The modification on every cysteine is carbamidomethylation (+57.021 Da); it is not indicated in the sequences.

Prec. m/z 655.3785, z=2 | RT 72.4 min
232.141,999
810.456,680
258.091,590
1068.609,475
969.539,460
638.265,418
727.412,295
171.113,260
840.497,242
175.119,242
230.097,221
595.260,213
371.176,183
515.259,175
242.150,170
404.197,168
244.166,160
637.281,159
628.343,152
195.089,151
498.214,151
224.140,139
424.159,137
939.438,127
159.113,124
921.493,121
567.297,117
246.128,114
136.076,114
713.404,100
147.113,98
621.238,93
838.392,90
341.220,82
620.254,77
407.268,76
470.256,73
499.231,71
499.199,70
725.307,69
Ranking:
  [Acetyl]-AKVEIVLPNER (80%)
  AK[Acetyl]VEIVLPNER (5%)
Localization is not certain.
Neutral mass: 1308.742 Da
Fragment assignments for the leading candidate:
1068.609,y9
969.539,y8
727.412,y6
840.497,y7
175.119,y1
515.259,y4
242.150,b2
628.343,y5
224.140,b2-H2O
341.220,b3

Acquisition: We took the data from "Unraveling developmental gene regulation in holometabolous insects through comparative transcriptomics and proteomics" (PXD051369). Sample species: Bombyx mori. Sample conditions: material: whole animal; time: pupa, day 3 post-pupation; stage: pupa. The protease used was trypsin. Mass spectrometer Orbitrap Exploris 480, fragmentation HCD.